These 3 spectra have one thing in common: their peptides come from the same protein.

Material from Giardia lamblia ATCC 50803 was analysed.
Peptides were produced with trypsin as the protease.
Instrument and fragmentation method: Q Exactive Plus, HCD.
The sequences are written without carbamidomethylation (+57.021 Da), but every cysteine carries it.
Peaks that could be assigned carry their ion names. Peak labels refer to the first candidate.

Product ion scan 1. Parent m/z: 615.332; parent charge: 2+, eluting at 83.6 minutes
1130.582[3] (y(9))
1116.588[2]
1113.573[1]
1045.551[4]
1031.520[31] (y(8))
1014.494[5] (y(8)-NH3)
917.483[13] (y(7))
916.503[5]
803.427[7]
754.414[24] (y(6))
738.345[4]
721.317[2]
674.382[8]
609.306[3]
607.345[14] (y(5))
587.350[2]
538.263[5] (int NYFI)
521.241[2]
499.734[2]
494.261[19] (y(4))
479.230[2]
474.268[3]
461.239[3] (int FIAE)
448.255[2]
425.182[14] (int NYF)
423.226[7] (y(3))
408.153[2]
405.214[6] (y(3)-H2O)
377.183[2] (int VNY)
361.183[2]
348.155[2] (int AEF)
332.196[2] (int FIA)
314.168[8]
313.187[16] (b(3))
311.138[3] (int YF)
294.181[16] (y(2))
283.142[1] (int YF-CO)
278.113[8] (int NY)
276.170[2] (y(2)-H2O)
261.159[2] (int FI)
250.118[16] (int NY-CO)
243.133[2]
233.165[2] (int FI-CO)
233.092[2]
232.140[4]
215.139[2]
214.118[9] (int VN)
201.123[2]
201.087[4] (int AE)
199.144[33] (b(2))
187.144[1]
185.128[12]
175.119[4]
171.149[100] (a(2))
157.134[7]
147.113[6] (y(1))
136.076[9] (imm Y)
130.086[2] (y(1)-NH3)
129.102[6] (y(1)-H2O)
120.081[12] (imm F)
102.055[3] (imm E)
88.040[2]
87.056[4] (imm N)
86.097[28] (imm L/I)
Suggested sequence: VVNYFIAEFK, almost certain
Apparently also in the isolation window: IAELESILEGR, charge 2, m/z 615.34; its peaks: 175.119 [y(1)], 185.128 [b(2)], 232.140 [y(2)], 314.168 [b(3)], 361.183 [y(3)], 474.268 [y(4)], 587.350 [y(5)], 674.382 [y(6)], 803.427 [y(7)], 916.503 [y(8)], 1045.551 [y(9)], 1116.588 [y(10)]

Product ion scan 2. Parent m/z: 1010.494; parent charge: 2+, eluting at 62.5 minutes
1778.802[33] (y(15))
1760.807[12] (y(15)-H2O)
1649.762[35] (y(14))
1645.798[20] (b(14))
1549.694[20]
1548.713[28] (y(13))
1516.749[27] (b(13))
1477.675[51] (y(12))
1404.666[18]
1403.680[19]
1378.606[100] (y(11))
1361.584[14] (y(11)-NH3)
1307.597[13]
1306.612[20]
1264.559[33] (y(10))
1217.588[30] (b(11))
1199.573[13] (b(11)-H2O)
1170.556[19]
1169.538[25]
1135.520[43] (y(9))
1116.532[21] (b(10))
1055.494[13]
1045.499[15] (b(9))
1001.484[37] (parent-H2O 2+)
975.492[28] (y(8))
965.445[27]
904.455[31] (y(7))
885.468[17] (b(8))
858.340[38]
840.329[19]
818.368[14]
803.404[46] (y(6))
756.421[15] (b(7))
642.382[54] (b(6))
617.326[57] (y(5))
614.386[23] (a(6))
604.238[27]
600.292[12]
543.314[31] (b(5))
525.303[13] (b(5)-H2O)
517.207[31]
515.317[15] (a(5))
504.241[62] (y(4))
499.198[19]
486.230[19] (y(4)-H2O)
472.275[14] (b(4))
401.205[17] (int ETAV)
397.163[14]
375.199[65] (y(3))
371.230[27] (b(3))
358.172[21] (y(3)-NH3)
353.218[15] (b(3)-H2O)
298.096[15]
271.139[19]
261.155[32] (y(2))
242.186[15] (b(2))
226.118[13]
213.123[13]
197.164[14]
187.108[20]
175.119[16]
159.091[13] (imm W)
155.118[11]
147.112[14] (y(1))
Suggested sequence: KIETAVNECATWLENNK, almost certain

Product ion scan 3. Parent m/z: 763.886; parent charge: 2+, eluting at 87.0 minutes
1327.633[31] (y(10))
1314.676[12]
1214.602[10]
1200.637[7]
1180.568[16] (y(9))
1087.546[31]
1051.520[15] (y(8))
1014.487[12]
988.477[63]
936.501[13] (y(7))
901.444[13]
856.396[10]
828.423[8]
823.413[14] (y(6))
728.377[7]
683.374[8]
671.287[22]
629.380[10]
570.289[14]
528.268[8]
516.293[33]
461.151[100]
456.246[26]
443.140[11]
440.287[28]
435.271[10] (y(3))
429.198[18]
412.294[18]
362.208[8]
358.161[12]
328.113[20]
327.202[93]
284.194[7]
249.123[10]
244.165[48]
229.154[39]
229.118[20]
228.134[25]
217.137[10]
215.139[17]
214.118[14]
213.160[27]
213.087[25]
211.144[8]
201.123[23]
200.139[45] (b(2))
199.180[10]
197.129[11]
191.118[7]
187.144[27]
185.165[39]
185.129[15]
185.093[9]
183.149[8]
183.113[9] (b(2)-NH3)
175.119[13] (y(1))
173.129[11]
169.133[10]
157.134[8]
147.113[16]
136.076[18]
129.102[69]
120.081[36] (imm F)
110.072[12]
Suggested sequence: AKFEDLCIDLFR, almost certain

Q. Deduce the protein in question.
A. Cytosolic heat shock protein 70 (GL50803_0088765, A8BCR6, Giardia intestinalis).

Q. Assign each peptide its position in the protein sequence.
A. VVNYFIAEFK (241-250), AKFEDLCIDLFR (304-315), KIETAVNECATWLENNK (576-592).

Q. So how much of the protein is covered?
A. The protein has 664 residues and they cover 39 of them (6%).